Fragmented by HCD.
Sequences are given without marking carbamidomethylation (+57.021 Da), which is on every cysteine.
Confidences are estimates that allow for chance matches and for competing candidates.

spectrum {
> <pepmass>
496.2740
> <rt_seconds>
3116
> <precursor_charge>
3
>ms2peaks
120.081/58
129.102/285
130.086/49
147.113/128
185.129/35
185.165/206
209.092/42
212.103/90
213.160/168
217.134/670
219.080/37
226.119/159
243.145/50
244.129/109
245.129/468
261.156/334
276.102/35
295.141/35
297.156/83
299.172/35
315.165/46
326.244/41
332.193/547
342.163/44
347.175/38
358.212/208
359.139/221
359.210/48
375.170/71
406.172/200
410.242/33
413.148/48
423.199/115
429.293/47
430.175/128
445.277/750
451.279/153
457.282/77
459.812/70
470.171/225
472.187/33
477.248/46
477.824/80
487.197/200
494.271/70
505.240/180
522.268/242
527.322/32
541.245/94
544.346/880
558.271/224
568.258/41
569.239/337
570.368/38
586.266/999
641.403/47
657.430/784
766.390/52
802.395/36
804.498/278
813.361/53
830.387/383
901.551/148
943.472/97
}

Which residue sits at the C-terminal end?
It is lysine (K).

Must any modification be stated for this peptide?
Yes. Reportable: oxidation on M3.

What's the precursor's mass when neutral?
1485.800 Da, i.e. (m/z − 1.00728) × 3.

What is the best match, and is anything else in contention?
1. PNM[Oxidation]AGVPFLVLANK, probability 99%

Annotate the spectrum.
Imm-F	120.08
y1-H2O	129.10
y1-NH3	130.09
y1	147.11
internal-LA	185.13
internal-LV-CO	185.17
b2	212.10
internal-LV	213.16
internal-PF-CO	217.13
internal-M[Oxidation]A	219.08
y2-H2O	243.15
y2-NH3	244.13
internal-PF	245.13
y2	261.16
internal-M[Oxidation]AG	276.10
b3-CH4SO	295.14
internal-LAN	299.17
y3-NH3	315.17
internal-LVL	326.24
y3	332.19
internal-PFL	358.21
b3	359.14
internal-M[Oxidation]AGV	375.17
b4-NH3	413.15
b5-CH4SO	423.20
b4	430.18
y4	445.28
y8 2+	451.28
internal-VPFL	457.28
b5-NH3	470.17
b5	487.20
b6-CH4SO	522.27
y5-NH3	527.32
y5	544.35
a6	558.27
b6-H2O	568.26
b6-NH3	569.24
internal-PFLVL	570.37
b6	586.27
internal-PFLVLA	641.40
y6	657.43
b8-CH4SO	766.39
a8	802.40
y7	804.50
b8-NH3	813.36
b8	830.39
y8	901.55
b9	943.47

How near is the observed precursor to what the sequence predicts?
Calculated m/z 496.2744 implies an error of -0.8 ppm.